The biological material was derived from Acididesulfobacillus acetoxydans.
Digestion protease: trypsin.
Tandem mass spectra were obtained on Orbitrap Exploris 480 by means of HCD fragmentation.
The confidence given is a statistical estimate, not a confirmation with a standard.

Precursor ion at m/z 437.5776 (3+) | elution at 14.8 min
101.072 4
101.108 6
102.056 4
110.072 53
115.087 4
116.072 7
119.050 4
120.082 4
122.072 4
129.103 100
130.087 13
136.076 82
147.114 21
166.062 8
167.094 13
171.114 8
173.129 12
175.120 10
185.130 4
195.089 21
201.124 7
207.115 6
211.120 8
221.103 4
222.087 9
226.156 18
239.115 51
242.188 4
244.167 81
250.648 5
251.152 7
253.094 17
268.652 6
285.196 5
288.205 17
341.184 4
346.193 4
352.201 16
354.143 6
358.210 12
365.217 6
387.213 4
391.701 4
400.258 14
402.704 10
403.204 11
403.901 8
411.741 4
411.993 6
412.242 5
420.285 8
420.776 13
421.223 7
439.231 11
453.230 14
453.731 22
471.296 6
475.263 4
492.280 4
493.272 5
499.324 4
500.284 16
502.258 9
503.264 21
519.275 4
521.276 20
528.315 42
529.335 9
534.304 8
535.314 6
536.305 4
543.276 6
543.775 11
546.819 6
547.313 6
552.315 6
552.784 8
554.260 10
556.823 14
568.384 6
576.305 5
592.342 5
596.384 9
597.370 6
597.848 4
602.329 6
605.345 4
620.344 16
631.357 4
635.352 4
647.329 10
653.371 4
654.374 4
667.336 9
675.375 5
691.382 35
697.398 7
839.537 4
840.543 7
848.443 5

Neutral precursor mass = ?
1309.711 Da, where the mass equals 3 times (m/z − 1.00728).

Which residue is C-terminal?
Lysine, i.e. K.

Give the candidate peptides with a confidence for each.
KAGYTVYGINPK (confident, 99%)

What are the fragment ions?
129.103 y1-H2O | 136.076 immonium Y | 244.167 y2 | 528.315 y5 | 691.382 y6 | 147.114 y1 | 503.264 b5-H2O | 521.276 b5 | 226.156 y2-H2O | 620.344 b6 | 130.087 y1-NH3 | 358.210 y3 | 403.204 b4-NH3 | 471.296 y4 | 602.329 b6-H2O | 101.108 a1 | 346.193 y6++ | 341.184 y3-NH3 | 519.275 y9-NH3++ | 387.213 y7-NH3++ | 120.082 b3-H2O++
Likely also present: THLSLTHDPTLKGVPK [z=4] - 239.115 b2 | 352.201 b3 | 400.258 y4 | 439.231 b4 | 552.315 b5 | 839.537 y8